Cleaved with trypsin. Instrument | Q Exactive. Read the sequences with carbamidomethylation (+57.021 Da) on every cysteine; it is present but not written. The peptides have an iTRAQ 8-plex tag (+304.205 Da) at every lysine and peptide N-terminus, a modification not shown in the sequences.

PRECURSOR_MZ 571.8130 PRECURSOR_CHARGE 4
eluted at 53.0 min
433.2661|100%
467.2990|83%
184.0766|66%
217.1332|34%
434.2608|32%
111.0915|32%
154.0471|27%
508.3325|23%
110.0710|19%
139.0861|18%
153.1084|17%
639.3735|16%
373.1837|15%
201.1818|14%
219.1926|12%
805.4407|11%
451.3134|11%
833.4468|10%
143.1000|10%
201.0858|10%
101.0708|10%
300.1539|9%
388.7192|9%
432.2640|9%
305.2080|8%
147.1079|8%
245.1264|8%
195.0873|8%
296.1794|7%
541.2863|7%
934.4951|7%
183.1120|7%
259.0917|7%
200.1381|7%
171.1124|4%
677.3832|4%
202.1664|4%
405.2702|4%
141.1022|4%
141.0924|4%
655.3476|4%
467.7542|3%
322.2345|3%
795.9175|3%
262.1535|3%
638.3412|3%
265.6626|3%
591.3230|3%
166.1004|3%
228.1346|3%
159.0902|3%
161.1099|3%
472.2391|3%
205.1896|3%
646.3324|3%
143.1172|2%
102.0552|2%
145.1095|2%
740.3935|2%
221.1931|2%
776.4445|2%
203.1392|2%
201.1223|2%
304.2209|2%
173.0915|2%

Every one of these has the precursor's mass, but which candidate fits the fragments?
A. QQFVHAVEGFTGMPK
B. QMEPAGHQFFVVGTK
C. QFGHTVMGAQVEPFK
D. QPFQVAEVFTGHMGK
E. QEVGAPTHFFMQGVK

Final answer: D, QPFQVAEVFTGHMGK. Matches (b and y ions) = 2 for A, 2 for B, 2 for C, 14 for D and 2 for E.

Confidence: 99%
Peaks accounted for: 101.0708 [immonium Q], 102.0552 [immonium E], 110.0710 [immonium H], 300.1539 [internal-VAE], 305.2080 [cleaved tag], 373.1837 [internal-PFQ], 388.7192 [y4++], 405.2702 [a1], 433.2661 [b1], 451.3134 [y1], 467.7542 [y6++], 508.3325 [y2], 541.2863 [y7++], 639.3735 [y3], 646.3324 [y9-H2O++], 655.3476 [y9++], 677.3832 [b3], 740.3935 [y11++], 776.4445 [y4], 795.9175 [y12-NH3++], 805.4407 [b4], 833.4468 [y5], 934.4951 [y6]